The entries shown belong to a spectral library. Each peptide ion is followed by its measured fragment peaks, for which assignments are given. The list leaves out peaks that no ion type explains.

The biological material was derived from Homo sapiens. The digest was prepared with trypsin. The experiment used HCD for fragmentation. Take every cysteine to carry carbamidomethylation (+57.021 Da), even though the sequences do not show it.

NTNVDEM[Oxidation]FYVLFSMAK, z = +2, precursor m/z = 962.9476
120.081 7 imm. F
129.103 9 y1-H2O
130.087 6 y1-NH3
136.076 6 imm. Y
147.113 8 y1
186.124 16 int NV-CO
188.104 11 a2
198.088 8 b2-H2O
199.072 29 b2-NH3
200.140 3 y2-H2O
214.119 7 int NV
216.099 100 b2
218.151 15 y2
219.081 3 int SM
312.130 9 b3-H2O
313.115 8 b3-NH3
329.147 2 int NVD
330.142 16 b3
349.190 11 y3
374.103 3 int DEM[Oxidation]-H2O
392.113 3 int DEM[Oxidation]
401.216 3 a4
411.204 3 b4-H2O
412.186 3 b4-NH3
429.211 12 b4
436.223 41 y4
526.225 2 b5-H2O
583.292 30 y5
696.377 35 y6
795.447 19 y7
958.517 19 y8
1105.579 14 y9
1252.612 6 y10
1432.690 16 y12-CH4SO
1496.687 9 y12
Estimated confidence: firm, 99%

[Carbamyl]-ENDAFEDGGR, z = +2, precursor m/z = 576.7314
102.055 69 imm. E
112.087 9 imm. R-NH3
120.081 20 imm. F
145.061 43 a1
158.093 18 y1-NH3
173.056 61 b1
175.119 44 y1
202.083 8 int ND-CO
230.077 11 int ND
232.139 6 y2
287.101 8 b2
289.162 72 y3
301.114 8 int NDA
359.122 9 int EDGG
385.099 15 b3-NH3
402.126 21 b3
404.189 31 y4
533.231 52 y5
680.301 100 y6
751.338 69 y7
866.366 30 y8
980.404 37 y9
Estimated confidence: firm, 99%